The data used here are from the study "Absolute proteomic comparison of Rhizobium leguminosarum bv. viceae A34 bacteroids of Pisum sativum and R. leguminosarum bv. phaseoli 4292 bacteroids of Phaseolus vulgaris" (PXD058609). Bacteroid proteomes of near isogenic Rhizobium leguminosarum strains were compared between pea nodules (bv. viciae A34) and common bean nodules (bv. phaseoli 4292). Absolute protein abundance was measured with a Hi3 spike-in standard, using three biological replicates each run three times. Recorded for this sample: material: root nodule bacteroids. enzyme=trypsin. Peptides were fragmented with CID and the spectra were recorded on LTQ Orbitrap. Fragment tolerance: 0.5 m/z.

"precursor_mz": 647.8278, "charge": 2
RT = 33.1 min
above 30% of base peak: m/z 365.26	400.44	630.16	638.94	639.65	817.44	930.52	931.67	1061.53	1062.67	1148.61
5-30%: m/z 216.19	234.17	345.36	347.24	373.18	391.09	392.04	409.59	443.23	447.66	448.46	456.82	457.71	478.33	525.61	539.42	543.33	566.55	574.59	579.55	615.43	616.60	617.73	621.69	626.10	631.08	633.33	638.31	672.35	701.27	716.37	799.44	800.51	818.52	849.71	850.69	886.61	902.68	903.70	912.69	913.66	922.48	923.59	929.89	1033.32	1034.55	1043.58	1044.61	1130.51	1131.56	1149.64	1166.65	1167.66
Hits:
1. RSEGGTQTLMSK, 99%
Modifications: none | Elemental formula: C51H91N17O20S | Theoretical neutral mass: 1293.6347 Da | Precursor mass error: +4.9 ppm | Backbone bonds with an ion: 6 of 11 | From protein: Protein FixA (GGE66_006463, A0A7X0DX25) | Species: Rhizobium leguminosarum | Observed mass: 1293.641 Da | Order taken from the database: R1-E3, G4-Q7
Labelled peaks:
- a2+ or y2-H2O+, 216.19
- y2+, 234.17
- y3-H2O+, 347.24
- y3+, 365.26
- b3+, 373.18
- y4+, 478.33
- prec-H2O++, 638.94
- b7+, 716.37
- b8-H2O+, 799.44
- b8+, 817.44
- b8+ 13C, 818.52
- y9+, 922.48
- y9+ 13C, 923.59
- b9+, 930.52
- b9+ 13C, 931.67
- b10-H2O+, 1043.58
- b10+, 1061.53
- b10+ 13C, 1062.67
- b11-H2O+, 1130.51
- b11-NH3+, 1131.56
- b11+, 1148.61
- b11+ 13C, 1149.64